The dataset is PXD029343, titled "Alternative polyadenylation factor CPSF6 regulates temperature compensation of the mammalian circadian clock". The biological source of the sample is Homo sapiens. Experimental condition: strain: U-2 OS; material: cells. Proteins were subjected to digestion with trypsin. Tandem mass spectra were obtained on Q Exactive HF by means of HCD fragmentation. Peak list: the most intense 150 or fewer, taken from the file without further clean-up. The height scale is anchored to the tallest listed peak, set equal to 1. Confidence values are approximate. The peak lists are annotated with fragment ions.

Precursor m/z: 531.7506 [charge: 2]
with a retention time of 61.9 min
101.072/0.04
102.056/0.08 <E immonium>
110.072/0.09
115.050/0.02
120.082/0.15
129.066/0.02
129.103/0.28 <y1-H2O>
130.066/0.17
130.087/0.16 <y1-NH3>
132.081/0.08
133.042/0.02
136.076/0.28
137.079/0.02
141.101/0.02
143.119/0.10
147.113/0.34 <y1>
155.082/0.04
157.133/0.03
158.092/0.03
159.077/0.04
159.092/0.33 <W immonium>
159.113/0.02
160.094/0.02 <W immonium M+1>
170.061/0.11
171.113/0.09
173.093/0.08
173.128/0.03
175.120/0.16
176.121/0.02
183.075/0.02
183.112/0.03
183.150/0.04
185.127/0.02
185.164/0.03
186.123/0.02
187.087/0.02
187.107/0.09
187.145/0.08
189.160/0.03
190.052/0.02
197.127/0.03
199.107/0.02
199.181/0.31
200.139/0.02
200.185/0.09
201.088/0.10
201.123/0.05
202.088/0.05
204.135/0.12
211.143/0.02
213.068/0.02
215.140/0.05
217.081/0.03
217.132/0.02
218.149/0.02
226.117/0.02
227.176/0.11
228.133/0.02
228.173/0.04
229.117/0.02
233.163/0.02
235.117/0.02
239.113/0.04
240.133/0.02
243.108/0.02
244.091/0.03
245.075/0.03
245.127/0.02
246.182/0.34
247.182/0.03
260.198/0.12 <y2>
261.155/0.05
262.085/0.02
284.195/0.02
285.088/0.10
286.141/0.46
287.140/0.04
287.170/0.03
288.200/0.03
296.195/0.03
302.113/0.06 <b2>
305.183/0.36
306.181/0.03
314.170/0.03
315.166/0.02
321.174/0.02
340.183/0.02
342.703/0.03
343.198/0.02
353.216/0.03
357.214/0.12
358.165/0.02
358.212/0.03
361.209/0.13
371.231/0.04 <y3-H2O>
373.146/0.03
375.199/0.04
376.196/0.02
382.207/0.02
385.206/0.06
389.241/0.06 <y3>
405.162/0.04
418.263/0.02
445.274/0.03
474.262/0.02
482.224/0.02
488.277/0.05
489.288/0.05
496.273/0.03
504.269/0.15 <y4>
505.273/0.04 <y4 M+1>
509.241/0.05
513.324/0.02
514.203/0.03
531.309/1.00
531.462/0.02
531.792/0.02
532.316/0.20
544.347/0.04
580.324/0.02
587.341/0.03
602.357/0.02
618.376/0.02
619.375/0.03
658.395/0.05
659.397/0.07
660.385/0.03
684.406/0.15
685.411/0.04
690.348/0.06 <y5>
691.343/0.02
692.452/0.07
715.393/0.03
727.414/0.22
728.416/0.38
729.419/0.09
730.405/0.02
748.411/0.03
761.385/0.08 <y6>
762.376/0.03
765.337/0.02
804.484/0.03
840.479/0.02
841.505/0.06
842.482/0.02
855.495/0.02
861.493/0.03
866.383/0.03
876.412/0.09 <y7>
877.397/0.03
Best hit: WDAWN[+0.9840]ELK
How sure: 0.99
Formula: C50H67N11O15; Calculated mass: 1061.4818 Da; Mass error: +4.5 ppm; Intensity explained: 18%; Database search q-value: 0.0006; Precursor neutral mass: 1061.487 Da; Residues whose order the peaks leave open: none